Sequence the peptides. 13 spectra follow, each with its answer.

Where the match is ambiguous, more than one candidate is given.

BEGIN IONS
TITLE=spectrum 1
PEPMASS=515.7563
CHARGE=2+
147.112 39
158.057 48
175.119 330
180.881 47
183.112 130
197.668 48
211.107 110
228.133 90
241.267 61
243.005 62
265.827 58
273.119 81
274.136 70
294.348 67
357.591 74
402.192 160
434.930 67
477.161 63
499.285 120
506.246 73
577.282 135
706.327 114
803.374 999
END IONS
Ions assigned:
- y1 +K, 147.112
- y4 +TEE, 506.246
- y5 +A, 577.282
- y6 +E, 706.327
- y7 +P, 803.374
- y7^2, 402.192
- b2 +LN, 228.133
- b2-NH3, 211.107
Leading candidate: LNPEATEEK
ID confidence: 99%
Competing matches: none close
Calculated mass: 1029.4979 Da
Precursor error: +0.2 ppm
Peptide ends: one end was not made by the enzyme

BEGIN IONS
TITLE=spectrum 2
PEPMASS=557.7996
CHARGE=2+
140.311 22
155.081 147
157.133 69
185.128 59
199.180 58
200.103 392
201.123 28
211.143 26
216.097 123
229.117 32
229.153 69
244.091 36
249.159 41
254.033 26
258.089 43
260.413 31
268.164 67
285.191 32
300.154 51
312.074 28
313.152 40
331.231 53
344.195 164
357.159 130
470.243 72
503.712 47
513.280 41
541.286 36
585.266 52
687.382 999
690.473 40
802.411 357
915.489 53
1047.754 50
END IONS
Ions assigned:
- y3 +LAK, 331.231
- y7, 687.382
- y7^2, 344.195
- y8 +D, 802.411
- y9 +L, 915.489
- b3 +GAA, 200.103
- y2-NH3, 201.123
- internal PG, 155.081
- internal AL-CO, 157.133
- internal AL, 185.128
- internal LD, 229.117
- internal PGC, 258.089
- internal ALD, 300.154
- internal PGCV, 357.159
- internal PGCVL, 470.243
Leading candidate: GAALDPGCVLAK
ID confidence: 85%
Competing matches: none close
Calculated mass: 1113.5852 Da
Precursor error: -0.5 ppm
Peptide ends: one end was not made by the enzyme

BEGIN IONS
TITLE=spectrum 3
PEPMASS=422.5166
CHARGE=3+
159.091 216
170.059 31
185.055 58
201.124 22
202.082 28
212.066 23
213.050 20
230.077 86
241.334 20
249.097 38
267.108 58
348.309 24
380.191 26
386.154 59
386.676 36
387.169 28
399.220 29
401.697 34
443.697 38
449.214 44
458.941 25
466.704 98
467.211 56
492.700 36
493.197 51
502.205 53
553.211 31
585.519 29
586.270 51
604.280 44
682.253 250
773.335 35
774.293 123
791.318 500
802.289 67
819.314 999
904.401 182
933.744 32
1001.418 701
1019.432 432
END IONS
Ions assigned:
- b2 +DN, 230.077
- b4 +WH, 553.211
- b5 +E, 682.253
- b6 +H, 819.314
- b7^2 +I, 466.704
- b8 +S, 1019.432
- b2-H2O, 212.066
- b2-NH3, 213.050
- b6-NH3, 802.289
- b8-H2O, 1001.418
- a2, 202.082
- a6, 791.318
- internal IS, 201.124
- internal HE-H2O, 249.097
- internal HE, 267.108
- internal EHI, 380.191
- W immonium, 159.091
Leading candidate: DNWHEHISMP
ID confidence: 99%
Competing matches: none close
Calculated mass: 1264.5295 Da
Precursor error: -1.2 ppm
Peptide ends: one end was not made by the enzyme

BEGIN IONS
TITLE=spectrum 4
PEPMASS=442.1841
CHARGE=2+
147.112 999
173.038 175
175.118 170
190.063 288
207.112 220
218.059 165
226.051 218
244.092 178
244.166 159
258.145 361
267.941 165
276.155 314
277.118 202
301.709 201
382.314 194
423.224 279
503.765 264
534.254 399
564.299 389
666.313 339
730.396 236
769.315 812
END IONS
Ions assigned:
- y1 +K, 147.112
- y2 +E, 276.155
- y3 +F, 423.224
- y5 +DQ, 666.313
- y6 +C, 769.315
- b2 +NC, 218.059
- y2-H2O, 258.145
- y4-NH3, 534.254
- a2, 190.063
- internal DQ, 244.092
- internal FE, 277.118
Leading candidate: NCDQFEK
ID confidence: 99%
Competing matches: none close
Calculated mass: 882.3542 Da
Precursor error: -0.6 ppm
Peptide ends: one end was not made by the enzyme

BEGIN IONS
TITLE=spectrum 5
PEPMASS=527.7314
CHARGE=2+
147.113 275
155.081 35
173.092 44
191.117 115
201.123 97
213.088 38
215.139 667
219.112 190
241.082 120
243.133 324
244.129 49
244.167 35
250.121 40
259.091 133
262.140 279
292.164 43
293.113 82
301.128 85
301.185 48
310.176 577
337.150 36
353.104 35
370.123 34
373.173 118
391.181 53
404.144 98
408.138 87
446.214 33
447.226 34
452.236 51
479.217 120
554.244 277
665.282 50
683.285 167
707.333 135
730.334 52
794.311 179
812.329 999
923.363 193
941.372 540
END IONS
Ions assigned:
- y1 +K, 147.113
- y2 +D, 262.140
- y3 +E, 391.181
- y4 +Y, 554.244
- y5 +E, 683.285
- y6 +E, 812.329
- y7 +E, 941.372
- b2 +LE, 243.133
- y2-H2O, 244.129
- y3-H2O, 373.173
- y5-H2O, 665.282
- y6-H2O, 794.311
- y7-H2O, 923.363
- a2, 215.139
- internal EE-H2O, 241.082
- internal EE, 259.091
- internal EY, 293.113
- internal YED, 408.138
Leading candidate: LEEEYEDK
ID confidence: 99%
Competing matches: none close
Calculated mass: 1053.4502 Da
Precursor error: -1.9 ppm
Peptide ends: one end was not made by the enzyme

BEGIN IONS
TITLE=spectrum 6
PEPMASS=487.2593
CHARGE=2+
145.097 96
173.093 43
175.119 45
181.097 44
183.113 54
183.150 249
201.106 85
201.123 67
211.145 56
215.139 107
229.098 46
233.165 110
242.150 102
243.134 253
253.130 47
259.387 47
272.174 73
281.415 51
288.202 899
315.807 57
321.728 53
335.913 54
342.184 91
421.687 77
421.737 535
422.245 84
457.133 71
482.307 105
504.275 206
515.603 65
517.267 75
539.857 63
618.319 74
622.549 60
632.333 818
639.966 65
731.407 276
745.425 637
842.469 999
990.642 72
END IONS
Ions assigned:
- y1 +R, 175.119
- y2 +L, 288.202
- y4 +TD, 504.275
- y5 +Q, 632.333
- y6 +L, 745.425
- y7 +P, 842.469
- y7^2, 421.737
- b2 +MP, 229.098
- b3 +L, 342.184
- a2, 201.106
- internal PL-CO, 183.150
- internal PL, 211.145
- internal LQ, 242.150
Leading candidate: MPLQTDLR
ID confidence: 99%
Competing matches: none close
Calculated mass: 972.5063 Da
Precursor error: -2.3 ppm
Peptide ends: one end was not made by the enzyme

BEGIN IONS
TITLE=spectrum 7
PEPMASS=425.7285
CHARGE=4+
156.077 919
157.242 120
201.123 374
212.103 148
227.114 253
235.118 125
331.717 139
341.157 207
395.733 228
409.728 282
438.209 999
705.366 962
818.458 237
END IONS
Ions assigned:
- y1 +H, 156.077
- y2 +A, 227.114
- y3 +N, 341.157
- y4 +P, 438.209
- b6, 705.366
- b7 +I, 818.458
- b7^2, 409.728
- a2, 201.123
- internal PN, 212.103
- internal PH, 235.118
Leading candidate: DLKPHNILISMPNAH
ID confidence: 90%
Competing matches: none close
Calculated mass: 1698.8876 Da
Precursor error: -1.6 ppm
Peptide ends: one end was not made by the enzyme

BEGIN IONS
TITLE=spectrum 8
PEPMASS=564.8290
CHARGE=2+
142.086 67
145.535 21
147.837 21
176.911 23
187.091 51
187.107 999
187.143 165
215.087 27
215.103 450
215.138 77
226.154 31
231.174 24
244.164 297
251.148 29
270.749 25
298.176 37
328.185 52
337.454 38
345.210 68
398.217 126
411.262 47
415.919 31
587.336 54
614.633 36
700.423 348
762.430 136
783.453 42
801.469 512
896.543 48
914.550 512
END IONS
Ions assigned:
- y2 +PK, 244.164
- y3 +T, 345.210
- y5 +T[Formyl]L, 587.336
- y6 +I, 700.423
- y7 +T, 801.469
- y8 +L, 914.550
- b2 +DV, 215.103
- b3 +L, 328.185
- y2-H2O, 226.154
- y7-H2O, 783.453
- y8-H2O, 896.543
- a2, 187.107
- internal LT-CO, 187.143
- internal LT, 215.138
Leading candidate: DVLTIT[Formyl]LTPK
ID confidence: 85%
Competing matches: none close
Calculated mass: 1127.6438 Da
Precursor error: -0.3 ppm

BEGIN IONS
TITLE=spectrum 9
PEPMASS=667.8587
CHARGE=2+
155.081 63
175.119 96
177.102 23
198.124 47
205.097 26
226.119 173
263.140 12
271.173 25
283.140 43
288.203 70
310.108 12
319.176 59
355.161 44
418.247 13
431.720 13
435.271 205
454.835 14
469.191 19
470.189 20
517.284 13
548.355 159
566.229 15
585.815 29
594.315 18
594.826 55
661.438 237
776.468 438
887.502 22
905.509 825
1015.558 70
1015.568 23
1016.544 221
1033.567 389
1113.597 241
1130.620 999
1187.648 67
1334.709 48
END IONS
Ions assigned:
- y1 +R, 175.119
- y2 +L, 288.203
- y3 +F, 435.271
- y4 +L, 548.355
- y5 +L, 661.438
- y6 +D, 776.468
- y7 +E, 905.509
- y8 +Q, 1033.567
- y8^2, 517.284
- y9 +P, 1130.620
- y10 +G, 1187.648
- b2 +FG, 205.097
- y3-NH3, 418.247
- y7-H2O, 887.502
- y8-H2O, 1015.558
- y8-NH3, 1016.544
- y9-NH3, 1113.597
- y10-NH3^2, 585.815
- a2, 177.102
- prec, 1334.709
- internal GP, 155.081
- internal PQ-CO, 198.124
- internal PQ, 226.119
- internal GPQ, 283.140
- internal PQE, 355.161
- internal PQED, 470.189
Leading candidate: FGPQEDLLFLR
ID confidence: 99%
Competing matches: none close
Calculated mass: 1333.7030 Da
Precursor error: -0.1 ppm
Peptide ends: one end was not made by the enzyme

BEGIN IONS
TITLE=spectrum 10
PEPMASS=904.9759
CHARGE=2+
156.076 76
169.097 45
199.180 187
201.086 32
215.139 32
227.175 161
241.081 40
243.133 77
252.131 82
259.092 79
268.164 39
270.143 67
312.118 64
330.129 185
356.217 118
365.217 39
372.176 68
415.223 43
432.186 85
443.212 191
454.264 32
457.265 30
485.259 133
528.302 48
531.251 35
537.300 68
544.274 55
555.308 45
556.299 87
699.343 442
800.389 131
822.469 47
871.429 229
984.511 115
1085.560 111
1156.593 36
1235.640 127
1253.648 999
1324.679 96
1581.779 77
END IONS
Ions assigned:
- y1 +H, 156.076
- y3 +FE, 432.186
- y4 +V, 531.251
- y6 +PA, 699.343
- y7 +T, 800.389
- y8 +A, 871.429
- y9 +I, 984.511
- y10 +T, 1085.560
- y11 +A, 1156.593
- y12 +P, 1253.648
- y13 +A, 1324.679
- b2 +II, 227.175
- b3 +E, 356.217
- b4 +E, 485.259
- b5 +A, 556.299
- y12-H2O, 1235.640
- a2, 199.180
- a4, 457.265
- a5, 528.302
- internal AP, 169.097
- internal EA, 201.086
- internal TI, 215.139
- internal EE-H2O, 241.081
- internal IE, 243.133
- internal EE, 259.092
- internal PAV, 268.164
- internal PAT, 270.143
- internal EEA-H2O, 312.118
- internal EEA, 330.129
- internal IEE, 372.176
- internal IEEA, 443.212
- internal PATIA, 454.264
- internal PAVFE, 544.274
- internal PATIAT, 555.308
Leading candidate: IIEEAPATIATPAVFEH
ID confidence: 99%
Competing matches: none close
Calculated mass: 1807.9356 Da
Precursor error: +0.9 ppm
Peptide ends: one end was not made by the enzyme

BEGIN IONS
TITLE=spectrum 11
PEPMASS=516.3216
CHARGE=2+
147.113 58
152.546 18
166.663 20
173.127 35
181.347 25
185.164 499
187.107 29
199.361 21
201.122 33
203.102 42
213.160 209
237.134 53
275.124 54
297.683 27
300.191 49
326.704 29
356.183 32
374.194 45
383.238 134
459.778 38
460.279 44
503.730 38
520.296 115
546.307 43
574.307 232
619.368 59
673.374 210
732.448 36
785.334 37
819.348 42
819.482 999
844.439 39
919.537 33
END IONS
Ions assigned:
- y1 +K, 147.113
- y3 +HV, 383.238
- y4 +H, 520.296
- y5 +V, 619.368
- y6 +L, 732.448
- y7 +S, 819.482
- y8^2 +V, 459.778
- b2 +IV, 213.160
- b3 +S, 300.191
- a2, 185.164
- internal SL-CO, 173.127
- internal VS, 187.107
- internal SL, 201.122
- internal VH, 237.134
- internal HH, 275.124
- internal VHH, 374.194
- y8^2 iso1, 460.279
Leading candidate: IVSLVHHVK
ID confidence: 99%
Competing matches: none close
Calculated mass: 1030.6287 Da
Precursor error: -0.1 ppm
Peptide ends: one end was not made by the enzyme

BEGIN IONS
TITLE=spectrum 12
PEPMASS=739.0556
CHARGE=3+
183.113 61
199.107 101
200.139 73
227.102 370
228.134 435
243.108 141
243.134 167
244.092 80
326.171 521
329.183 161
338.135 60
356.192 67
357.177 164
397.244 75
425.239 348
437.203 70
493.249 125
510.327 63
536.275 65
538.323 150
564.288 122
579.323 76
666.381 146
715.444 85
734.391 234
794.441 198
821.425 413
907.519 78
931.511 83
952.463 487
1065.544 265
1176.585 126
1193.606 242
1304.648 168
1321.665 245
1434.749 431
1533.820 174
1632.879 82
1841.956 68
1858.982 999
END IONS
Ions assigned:
- y2 +HS, 243.108
- y3 +L, 356.192
- y4 +H, 493.249
- y5 +A, 564.288
- y7 +GL, 734.391
- y8 +S, 821.425
- y9 +M, 952.463
- y10 +L, 1065.544
- y11 +Q, 1193.606
- y12 +Q, 1321.665
- y13 +L, 1434.749
- y14 +V, 1533.820
- y15 +V, 1632.879
- y17 +PE, 1858.982
- b3 +GGL, 228.134
- b4 +E, 357.177
- y11-NH3, 1176.585
- y12-NH3, 1304.648
- b18-H2O, 1841.956
- a3, 200.139
- a4, 329.183
- internal EP-CO, 199.107
- internal EP, 227.102
- internal LE, 243.134
- internal PEV, 326.171
- internal PEVV, 425.239
- internal PEVVL, 538.323
- internal PEVVLQ, 666.381
Leading candidate: GGLEPEVVLQQLMSGLAHLHS
ID confidence: 99%
Competing matches: none close
Calculated mass: 2214.1467 Da
Precursor error: -0.8 ppm
Peptide ends: one end was not made by the enzyme

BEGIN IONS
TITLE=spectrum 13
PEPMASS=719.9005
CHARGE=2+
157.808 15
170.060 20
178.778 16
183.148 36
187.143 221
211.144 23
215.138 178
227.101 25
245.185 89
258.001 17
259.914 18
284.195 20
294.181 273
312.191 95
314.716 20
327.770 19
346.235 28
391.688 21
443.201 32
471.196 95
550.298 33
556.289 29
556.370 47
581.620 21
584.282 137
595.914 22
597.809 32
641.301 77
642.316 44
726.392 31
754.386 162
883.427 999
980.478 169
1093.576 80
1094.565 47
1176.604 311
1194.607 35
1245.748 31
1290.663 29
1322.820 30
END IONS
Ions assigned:
- y2 +LL, 245.185
- y3 +T, 346.235
- y5 +PI, 556.370
- b4, 471.196
- b5 +L, 584.282
- b6 +G, 641.301
- b7 +L, 754.386
- b8 +E, 883.427
- b9 +P, 980.478
- b10 +I, 1093.576
- b11 +T, 1194.607
- b11^2, 597.809
- b11-H2O, 1176.604
- a4, 443.201
- a5, 556.289
- a7, 726.392
- internal PI-CO, 183.148
- internal IT-CO, 187.143
- internal PI, 211.144
- internal IT, 215.138
- internal EP, 227.101
- internal LGL, 284.195
- internal PIT-H2O, 294.181
- internal PIT, 312.191
Leading candidate: DFAHLGLEPITLL
ID confidence: 99%
Competing matches: none close
Calculated mass: 1437.7868 Da
Precursor error: -0.2 ppm
Peptide ends: one end was not made by the enzyme

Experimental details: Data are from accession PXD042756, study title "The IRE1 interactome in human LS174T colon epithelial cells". Sample from Homo sapiens. Doxycycline-induced IRE1-FLAG pulldown with anti-FLAG on streptavidin beads, on-bead trypsin digestion, Q Exactive Orbitrap LC-MS, label-free quantification. The protease here was trypsin. Data were collected on Q Exactive. Note that fragments of known charge are reported as if singly charged.